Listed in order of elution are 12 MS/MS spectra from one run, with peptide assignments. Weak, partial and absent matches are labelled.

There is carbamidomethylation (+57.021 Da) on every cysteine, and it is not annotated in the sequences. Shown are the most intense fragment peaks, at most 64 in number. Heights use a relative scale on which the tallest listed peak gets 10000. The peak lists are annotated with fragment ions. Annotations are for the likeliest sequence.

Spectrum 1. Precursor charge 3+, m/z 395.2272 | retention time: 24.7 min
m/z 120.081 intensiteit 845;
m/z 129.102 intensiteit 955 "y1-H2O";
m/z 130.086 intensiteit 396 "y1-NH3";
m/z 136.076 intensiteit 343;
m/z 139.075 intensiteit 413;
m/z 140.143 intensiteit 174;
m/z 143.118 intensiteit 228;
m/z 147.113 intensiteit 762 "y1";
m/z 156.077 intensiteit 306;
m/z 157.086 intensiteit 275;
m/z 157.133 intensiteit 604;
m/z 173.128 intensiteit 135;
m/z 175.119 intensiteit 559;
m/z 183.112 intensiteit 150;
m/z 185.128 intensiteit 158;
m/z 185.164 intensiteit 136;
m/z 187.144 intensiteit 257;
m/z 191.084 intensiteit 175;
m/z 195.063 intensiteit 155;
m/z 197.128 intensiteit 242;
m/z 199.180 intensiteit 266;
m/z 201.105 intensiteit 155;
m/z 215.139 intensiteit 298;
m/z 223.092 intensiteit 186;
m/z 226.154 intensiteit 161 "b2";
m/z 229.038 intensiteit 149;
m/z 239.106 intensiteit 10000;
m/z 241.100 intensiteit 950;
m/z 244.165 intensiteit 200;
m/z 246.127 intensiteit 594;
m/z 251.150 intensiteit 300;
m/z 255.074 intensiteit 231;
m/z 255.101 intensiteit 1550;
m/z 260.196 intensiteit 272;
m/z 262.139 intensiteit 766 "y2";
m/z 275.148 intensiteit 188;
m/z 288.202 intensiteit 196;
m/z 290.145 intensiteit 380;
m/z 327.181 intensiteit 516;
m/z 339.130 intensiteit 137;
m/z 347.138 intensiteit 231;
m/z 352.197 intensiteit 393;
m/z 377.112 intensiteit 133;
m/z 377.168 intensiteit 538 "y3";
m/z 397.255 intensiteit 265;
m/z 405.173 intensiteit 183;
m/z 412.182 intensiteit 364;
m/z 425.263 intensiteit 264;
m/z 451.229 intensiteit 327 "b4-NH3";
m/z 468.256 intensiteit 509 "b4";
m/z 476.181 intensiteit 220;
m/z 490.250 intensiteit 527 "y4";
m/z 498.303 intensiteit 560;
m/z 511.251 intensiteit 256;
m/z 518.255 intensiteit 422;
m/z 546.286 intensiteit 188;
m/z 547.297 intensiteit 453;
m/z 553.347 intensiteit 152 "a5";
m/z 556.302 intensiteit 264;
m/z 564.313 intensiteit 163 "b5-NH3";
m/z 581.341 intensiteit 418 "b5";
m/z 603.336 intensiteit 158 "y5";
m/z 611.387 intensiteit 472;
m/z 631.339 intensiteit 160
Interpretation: KPQNLLIDDK (confidence 0.90)
Theoretical neutral mass: 1182.6608 Da; Neutral mass: 1182.660 Da; Cleavage: one end was not made by the enzyme

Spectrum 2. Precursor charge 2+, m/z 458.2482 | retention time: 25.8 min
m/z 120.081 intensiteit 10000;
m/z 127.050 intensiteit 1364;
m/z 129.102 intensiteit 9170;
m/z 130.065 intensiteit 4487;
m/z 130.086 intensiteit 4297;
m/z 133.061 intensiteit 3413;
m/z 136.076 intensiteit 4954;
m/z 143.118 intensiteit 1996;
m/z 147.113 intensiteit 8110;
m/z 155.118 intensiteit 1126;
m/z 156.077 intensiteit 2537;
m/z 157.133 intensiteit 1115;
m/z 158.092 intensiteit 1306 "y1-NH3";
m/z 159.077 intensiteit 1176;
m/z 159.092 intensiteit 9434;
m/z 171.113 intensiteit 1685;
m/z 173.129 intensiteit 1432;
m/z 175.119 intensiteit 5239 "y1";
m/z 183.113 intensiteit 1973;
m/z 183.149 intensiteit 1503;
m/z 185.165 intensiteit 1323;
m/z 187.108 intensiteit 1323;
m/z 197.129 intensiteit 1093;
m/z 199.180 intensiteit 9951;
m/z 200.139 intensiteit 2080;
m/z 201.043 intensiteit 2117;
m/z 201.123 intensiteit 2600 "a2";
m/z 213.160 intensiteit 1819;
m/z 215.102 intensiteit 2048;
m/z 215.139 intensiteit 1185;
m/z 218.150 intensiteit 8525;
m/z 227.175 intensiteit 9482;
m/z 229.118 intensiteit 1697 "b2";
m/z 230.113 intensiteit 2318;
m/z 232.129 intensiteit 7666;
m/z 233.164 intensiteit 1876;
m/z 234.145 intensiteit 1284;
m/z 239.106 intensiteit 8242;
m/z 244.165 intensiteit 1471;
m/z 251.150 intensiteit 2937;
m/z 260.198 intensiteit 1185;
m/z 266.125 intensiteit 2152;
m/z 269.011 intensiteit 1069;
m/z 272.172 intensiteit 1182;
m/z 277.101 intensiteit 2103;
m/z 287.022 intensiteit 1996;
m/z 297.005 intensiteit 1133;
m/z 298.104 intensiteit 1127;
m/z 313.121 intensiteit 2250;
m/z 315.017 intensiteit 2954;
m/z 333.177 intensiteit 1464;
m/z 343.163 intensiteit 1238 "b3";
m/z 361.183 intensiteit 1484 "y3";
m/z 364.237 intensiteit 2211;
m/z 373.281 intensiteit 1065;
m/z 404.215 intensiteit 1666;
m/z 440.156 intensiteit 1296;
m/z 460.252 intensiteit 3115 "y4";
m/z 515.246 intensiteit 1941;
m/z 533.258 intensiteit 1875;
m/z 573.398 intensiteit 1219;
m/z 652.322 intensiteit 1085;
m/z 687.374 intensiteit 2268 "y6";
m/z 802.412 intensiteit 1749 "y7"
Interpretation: LDNIVGER (confidence 0.80); else none of these (confidence 0.20)
Neutral mass: 914.482 Da

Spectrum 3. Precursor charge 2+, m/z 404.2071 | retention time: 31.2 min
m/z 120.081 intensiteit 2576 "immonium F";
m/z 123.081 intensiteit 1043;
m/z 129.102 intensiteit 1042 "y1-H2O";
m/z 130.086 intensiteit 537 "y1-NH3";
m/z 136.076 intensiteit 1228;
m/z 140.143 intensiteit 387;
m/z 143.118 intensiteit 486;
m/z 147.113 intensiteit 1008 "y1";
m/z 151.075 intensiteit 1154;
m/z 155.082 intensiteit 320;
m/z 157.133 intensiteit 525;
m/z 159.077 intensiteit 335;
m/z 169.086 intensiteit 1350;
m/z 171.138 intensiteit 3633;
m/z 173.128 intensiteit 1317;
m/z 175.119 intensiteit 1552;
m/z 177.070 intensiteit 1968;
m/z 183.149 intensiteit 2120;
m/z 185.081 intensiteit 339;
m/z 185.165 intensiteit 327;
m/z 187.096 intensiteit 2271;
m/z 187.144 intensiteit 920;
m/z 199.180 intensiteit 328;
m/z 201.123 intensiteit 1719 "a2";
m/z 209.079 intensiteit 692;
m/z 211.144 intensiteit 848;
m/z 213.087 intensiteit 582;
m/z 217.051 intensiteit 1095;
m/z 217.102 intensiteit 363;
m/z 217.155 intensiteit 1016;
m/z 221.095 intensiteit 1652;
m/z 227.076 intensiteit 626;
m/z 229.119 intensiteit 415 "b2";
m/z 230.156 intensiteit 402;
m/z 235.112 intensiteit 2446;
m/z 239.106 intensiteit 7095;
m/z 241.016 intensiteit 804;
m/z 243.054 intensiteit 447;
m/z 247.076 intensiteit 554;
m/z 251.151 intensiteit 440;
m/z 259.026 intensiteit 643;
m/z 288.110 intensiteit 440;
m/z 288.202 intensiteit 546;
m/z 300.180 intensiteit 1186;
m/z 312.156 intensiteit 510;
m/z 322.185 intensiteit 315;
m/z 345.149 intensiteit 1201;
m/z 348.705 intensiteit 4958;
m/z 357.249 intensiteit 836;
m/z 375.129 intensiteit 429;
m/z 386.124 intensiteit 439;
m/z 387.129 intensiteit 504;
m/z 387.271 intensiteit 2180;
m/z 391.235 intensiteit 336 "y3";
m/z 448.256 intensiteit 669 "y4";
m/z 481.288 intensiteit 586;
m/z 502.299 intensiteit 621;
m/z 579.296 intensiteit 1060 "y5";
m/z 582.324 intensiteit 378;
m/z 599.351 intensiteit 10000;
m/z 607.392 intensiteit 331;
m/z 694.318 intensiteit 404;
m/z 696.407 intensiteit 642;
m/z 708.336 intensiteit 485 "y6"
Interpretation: VEMGPFK (confidence 0.75); else none of these (confidence 0.25)
Neutral mass: 806.400 Da

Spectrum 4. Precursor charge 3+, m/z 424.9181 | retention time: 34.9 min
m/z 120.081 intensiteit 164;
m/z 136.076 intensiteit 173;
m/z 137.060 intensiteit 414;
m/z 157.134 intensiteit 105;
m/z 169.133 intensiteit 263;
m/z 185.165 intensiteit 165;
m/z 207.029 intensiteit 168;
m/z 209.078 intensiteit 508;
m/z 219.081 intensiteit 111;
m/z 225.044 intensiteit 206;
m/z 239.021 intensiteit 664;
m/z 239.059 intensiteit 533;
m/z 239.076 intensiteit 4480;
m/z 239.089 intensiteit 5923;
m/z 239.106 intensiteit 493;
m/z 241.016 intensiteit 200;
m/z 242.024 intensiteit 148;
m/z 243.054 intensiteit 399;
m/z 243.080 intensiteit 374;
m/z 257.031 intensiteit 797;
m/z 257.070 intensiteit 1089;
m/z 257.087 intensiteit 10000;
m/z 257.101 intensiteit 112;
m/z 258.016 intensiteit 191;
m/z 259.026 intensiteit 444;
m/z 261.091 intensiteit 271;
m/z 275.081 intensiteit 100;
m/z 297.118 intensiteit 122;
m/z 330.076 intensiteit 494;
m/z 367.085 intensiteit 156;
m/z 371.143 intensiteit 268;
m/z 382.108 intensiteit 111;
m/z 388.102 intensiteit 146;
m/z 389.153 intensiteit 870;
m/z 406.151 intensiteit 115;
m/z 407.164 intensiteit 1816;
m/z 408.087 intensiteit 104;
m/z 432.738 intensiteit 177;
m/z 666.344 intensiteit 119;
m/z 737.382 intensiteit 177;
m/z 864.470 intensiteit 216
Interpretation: no confident match
Neutral mass: 1271.732 Da

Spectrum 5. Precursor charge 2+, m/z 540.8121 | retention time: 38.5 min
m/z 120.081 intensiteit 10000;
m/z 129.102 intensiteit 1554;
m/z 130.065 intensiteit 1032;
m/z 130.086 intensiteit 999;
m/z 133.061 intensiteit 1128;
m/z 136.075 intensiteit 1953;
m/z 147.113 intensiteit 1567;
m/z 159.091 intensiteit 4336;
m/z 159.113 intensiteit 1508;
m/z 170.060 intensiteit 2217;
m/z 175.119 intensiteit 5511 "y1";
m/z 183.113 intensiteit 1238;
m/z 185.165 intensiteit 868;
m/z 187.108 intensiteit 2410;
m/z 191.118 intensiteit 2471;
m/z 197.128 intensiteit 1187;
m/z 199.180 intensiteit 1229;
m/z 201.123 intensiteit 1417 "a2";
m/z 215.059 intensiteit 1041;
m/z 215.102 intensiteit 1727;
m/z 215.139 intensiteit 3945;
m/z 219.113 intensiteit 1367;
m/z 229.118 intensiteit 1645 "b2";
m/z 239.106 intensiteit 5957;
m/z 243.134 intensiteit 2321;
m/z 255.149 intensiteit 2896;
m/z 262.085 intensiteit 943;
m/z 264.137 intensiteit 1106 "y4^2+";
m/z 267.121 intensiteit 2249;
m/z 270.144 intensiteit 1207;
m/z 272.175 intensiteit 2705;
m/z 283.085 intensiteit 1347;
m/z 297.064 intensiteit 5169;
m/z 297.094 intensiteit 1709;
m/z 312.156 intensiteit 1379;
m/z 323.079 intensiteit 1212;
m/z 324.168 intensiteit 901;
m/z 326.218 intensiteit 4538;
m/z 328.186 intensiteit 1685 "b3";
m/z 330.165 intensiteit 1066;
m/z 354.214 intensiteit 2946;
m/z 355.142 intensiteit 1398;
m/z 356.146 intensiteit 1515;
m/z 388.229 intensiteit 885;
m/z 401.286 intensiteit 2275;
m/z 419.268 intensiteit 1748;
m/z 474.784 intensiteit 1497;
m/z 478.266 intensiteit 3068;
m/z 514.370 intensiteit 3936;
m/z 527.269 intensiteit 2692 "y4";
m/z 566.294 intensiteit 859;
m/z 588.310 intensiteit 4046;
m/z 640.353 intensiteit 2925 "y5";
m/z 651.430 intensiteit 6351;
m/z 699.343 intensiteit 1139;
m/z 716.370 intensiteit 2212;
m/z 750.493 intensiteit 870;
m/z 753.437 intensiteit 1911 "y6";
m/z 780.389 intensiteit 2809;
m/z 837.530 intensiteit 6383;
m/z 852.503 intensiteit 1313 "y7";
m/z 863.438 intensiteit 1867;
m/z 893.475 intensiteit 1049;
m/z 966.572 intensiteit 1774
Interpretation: IDVLLHQSR (confidence 0.75); else none of these (confidence 0.25)
Neutral mass: 1079.610 Da

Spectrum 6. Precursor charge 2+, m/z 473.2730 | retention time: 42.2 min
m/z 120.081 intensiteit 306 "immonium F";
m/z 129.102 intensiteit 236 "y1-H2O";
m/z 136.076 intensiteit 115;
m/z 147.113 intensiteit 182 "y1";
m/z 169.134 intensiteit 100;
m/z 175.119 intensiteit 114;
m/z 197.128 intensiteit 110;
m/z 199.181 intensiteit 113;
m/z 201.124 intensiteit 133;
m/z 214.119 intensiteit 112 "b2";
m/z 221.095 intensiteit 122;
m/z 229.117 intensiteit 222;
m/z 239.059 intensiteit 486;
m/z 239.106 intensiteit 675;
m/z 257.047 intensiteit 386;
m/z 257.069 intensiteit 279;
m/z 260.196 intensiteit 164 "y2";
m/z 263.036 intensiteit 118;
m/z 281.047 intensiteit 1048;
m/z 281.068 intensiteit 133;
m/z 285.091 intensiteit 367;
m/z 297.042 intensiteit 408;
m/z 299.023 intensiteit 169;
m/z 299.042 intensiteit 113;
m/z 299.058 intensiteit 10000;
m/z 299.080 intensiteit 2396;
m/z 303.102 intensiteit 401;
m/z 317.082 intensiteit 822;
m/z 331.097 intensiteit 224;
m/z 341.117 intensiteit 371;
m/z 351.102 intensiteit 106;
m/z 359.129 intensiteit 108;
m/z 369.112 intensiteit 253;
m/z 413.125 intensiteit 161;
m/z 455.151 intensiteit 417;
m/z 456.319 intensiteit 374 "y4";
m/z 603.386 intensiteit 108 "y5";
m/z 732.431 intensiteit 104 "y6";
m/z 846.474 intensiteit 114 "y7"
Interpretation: VNEFPVLK (confidence 0.90)
Theoretical neutral mass: 944.5331 Da; Neutral mass: 944.531 Da; Cleavage: one end was not made by the enzyme

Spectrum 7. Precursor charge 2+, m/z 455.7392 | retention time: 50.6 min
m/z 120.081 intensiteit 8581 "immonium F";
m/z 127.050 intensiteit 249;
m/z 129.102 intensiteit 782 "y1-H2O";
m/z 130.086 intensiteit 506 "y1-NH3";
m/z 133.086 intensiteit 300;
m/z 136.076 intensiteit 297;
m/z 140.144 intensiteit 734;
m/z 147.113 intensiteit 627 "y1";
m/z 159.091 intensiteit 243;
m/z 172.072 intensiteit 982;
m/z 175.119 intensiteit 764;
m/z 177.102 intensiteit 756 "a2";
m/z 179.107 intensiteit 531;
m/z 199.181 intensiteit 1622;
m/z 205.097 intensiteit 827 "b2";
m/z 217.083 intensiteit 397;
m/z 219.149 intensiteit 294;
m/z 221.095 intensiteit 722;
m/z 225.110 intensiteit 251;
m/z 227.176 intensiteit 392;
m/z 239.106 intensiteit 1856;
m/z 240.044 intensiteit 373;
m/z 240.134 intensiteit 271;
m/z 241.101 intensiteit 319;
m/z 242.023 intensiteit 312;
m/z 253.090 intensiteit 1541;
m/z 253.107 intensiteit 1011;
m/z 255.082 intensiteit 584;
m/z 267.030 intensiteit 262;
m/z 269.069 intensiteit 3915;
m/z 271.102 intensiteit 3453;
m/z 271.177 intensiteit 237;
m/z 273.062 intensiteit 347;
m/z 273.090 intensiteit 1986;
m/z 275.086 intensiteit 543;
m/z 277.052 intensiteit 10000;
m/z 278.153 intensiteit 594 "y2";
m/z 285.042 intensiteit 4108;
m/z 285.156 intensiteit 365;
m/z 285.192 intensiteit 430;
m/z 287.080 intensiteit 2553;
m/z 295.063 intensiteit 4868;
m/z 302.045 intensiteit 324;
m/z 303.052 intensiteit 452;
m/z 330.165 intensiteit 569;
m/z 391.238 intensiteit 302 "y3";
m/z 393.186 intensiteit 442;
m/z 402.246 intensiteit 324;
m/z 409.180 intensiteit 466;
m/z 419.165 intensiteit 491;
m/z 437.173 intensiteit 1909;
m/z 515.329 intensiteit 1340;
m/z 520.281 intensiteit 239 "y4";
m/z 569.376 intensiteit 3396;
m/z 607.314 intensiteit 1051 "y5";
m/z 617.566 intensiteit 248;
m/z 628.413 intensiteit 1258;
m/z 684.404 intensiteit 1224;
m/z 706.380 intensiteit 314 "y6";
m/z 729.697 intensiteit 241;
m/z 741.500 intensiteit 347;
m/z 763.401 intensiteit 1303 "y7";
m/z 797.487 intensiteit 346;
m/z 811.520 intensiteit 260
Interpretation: FGVSELMK (confidence 0.98)
Theoretical neutral mass: 909.4630 Da; Neutral mass: 909.464 Da; Cleavage: one end was not made by the enzyme

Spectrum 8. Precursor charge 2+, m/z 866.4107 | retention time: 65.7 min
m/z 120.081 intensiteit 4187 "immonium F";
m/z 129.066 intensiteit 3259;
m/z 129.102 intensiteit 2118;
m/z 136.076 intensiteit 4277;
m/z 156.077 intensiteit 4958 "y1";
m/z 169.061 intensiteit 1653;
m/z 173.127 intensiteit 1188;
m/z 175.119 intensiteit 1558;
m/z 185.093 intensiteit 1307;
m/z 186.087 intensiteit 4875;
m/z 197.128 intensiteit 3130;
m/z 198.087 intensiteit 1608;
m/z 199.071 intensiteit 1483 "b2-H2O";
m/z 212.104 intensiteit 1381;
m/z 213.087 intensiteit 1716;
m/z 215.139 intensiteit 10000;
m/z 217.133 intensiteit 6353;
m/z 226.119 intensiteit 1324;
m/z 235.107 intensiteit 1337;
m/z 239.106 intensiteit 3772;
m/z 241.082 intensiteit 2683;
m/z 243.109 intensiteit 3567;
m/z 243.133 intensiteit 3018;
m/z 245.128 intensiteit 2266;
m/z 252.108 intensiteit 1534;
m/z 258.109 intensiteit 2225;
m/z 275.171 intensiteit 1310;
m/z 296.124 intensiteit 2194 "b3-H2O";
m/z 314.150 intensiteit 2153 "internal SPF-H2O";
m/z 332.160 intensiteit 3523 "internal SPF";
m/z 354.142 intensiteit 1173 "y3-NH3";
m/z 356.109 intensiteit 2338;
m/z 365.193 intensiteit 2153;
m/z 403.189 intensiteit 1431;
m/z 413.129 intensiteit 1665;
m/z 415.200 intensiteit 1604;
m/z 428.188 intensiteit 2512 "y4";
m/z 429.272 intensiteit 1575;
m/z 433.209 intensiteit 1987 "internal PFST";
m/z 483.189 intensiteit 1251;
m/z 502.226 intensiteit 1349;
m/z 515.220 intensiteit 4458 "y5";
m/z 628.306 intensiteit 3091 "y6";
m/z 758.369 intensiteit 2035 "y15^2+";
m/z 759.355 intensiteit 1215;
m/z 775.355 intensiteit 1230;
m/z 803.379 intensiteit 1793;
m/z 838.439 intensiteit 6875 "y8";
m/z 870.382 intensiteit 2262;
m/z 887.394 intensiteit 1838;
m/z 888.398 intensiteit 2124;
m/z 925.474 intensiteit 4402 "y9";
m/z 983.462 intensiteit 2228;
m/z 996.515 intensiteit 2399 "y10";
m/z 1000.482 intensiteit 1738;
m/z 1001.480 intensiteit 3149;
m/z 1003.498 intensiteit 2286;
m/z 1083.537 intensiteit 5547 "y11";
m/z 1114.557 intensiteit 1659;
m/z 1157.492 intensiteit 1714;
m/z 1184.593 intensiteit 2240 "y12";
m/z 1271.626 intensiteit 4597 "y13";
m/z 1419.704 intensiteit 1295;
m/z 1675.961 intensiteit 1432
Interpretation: ESPFSTSASPLLSGSQH (confidence 0.98)
Theoretical neutral mass: 1730.8111 Da; Neutral mass: 1730.807 Da; Cleavage: one end was not made by the enzyme

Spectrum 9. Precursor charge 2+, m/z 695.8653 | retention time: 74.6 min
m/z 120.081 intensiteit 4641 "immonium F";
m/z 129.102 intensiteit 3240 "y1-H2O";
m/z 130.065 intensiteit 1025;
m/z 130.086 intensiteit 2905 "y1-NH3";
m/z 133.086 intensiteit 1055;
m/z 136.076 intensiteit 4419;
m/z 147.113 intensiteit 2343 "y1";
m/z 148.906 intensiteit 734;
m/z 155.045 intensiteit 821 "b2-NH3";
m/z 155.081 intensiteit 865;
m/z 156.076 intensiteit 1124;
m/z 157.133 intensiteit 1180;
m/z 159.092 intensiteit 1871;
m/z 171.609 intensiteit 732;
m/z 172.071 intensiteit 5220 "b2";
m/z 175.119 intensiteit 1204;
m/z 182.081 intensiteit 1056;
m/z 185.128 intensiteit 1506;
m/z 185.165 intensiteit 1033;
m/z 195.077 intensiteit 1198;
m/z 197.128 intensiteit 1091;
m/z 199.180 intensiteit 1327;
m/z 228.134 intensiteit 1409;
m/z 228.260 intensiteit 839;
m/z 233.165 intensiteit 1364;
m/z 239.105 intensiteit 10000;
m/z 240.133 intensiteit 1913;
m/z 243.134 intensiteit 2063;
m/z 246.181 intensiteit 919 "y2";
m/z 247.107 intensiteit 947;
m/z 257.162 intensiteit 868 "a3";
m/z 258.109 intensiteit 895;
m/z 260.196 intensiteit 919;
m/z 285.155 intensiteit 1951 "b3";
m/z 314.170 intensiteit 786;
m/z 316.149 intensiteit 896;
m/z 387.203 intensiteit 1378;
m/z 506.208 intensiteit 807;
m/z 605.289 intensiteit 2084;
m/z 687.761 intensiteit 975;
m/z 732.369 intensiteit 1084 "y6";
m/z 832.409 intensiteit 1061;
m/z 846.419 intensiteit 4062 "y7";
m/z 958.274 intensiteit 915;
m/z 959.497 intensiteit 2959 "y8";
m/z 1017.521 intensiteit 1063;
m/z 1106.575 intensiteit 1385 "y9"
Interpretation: GNLFLNEDLEVK (confidence 0.99)
Theoretical neutral mass: 1389.7140 Da; Neutral mass: 1389.716 Da; Cleavage: one end was not made by the enzyme

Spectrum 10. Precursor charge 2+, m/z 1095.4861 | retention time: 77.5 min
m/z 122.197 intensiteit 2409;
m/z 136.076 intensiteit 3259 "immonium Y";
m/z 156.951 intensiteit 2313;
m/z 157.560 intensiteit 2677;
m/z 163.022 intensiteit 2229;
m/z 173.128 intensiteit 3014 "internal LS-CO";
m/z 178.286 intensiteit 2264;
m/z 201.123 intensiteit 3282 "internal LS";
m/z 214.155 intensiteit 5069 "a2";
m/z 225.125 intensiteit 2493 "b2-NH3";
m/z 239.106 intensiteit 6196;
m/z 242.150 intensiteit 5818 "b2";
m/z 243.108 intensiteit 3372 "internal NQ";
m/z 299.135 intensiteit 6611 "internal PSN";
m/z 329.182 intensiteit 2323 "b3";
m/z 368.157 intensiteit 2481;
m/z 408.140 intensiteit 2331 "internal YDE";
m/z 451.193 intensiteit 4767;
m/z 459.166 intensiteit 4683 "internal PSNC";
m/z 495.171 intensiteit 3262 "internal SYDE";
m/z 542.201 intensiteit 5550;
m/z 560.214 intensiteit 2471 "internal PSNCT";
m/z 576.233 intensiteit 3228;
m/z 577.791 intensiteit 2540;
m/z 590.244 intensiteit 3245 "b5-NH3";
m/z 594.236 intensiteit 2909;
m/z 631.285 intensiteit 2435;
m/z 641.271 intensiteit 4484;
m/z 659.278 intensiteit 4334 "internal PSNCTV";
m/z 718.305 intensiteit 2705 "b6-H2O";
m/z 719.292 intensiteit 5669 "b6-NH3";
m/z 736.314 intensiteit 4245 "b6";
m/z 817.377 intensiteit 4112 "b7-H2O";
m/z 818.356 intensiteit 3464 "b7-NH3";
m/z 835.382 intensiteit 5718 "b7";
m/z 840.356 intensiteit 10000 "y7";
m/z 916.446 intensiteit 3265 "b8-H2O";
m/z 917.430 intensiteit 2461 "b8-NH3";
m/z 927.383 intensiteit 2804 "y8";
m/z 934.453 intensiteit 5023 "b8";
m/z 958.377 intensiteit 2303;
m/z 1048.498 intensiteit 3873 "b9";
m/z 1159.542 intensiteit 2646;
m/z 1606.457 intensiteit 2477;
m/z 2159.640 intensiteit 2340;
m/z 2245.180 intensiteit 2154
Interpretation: QLSYDEVVNQSSPSNCTVY (confidence 0.90)
Theoretical neutral mass: 2188.9583 Da; Neutral mass: 2188.958 Da; Cleavage: one end was not made by the enzyme

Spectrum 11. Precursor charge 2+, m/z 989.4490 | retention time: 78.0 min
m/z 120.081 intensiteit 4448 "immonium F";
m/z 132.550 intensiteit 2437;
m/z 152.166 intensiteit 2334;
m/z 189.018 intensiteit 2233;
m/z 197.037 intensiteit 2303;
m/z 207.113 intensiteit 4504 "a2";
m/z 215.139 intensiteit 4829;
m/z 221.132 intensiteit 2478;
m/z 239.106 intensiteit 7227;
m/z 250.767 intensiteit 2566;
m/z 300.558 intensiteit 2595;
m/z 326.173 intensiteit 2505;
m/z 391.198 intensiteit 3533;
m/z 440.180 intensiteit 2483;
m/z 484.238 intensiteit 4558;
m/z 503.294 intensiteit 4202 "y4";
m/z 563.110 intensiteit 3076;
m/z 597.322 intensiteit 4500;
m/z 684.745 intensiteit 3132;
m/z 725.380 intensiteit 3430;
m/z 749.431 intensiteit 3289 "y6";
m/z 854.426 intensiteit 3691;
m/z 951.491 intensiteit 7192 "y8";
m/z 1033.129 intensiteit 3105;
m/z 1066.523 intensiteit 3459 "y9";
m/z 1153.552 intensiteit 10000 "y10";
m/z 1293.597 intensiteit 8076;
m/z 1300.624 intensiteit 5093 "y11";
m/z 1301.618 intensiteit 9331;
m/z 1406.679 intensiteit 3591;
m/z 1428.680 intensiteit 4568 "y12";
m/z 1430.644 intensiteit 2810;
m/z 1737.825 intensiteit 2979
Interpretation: SFNNSQFSDSDFVNITR (confidence 0.90)
Theoretical neutral mass: 1976.8864 Da; Neutral mass: 1976.883 Da; Cleavage: one end was not made by the enzyme

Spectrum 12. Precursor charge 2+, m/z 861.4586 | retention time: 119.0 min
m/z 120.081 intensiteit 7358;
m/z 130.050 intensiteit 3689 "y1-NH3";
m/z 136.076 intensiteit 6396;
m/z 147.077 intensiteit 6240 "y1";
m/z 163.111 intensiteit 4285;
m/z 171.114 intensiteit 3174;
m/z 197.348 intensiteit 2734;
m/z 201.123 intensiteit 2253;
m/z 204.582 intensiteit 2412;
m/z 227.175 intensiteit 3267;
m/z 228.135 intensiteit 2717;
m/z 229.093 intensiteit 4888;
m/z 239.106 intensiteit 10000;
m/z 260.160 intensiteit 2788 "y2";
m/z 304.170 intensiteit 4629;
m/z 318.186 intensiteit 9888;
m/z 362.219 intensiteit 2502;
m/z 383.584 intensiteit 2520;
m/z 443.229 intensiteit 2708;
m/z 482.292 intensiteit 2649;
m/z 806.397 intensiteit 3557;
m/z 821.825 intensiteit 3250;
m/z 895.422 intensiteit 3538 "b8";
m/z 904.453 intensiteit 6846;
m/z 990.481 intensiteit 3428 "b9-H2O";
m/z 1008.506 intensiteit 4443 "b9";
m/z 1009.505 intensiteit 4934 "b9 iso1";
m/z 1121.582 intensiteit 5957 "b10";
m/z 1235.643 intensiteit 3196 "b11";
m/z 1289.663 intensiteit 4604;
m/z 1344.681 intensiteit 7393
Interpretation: EISHEAIDLINNLLQ (confidence 0.90)
Theoretical neutral mass: 1720.8996 Da; Neutral mass: 1720.903 Da; Cleavage: one end was not made by the enzyme

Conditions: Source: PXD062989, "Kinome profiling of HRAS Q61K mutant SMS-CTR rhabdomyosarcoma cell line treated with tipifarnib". The sample analysed here came from Homo sapiens. Sample conditions: strain: SMS-CTR; material: rhabdomyosarcoma cell line; genotype: HRAS Q61K mutant; extract: multiplexed kinase inhibitor bead enrichment. Digestion enzyme: trypsin. How were the spectra acquired? On Q Exactive HF, using HCD.